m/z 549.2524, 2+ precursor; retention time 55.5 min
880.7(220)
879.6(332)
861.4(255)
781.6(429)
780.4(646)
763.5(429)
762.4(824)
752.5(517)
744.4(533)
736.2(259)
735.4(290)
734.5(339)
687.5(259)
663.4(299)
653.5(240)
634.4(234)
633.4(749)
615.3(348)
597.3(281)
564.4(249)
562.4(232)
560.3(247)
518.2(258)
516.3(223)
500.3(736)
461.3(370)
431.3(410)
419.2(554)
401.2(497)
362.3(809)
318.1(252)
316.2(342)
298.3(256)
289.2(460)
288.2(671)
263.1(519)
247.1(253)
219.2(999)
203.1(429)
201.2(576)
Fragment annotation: 219.2 is y2 +VT, 203.1 is b2 +SD, 318.1 is b3 +D, 419.2 is b4 +T, 518.2 is b5 +V, 633.4 is b6 +D, 879.6 is b8 +FV, 562.4 is y5-H2O, 401.2 is b4-H2O, 500.3 is b5-H2O, 615.3 is b6-H2O, 861.4 is b8-H2O, 780.4 is y7 or b7, 634.4 is b6 M+1, 880.7 is b8 M+1
Best hit: SDDTVDFVVT
Conf.: 99%
Modified residues: none | Molecular formula: C47H72N10O20 | Explained intensity: 40% | Bond coverage: 6 of 9 | Neutral mass: 1096.490 Da | Termini: one end was not made by the enzyme | Residues whose order the peaks leave open: S1-D2, F7-V8, V9-T10

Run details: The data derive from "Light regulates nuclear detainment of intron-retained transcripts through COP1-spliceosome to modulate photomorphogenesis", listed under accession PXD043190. The sample analysed here came from Arabidopsis thaliana. The sample: genotype: DCS4 overexpression (Flag tag); treatment: immunoprecipitation bait DCS4 (Flag tag). For digestion, trypsin was used. Mass spectrometer Orbitrap Fusion, fragmentation HCD. Fragments were measured at unit resolution, so match them within 0.5 m/z.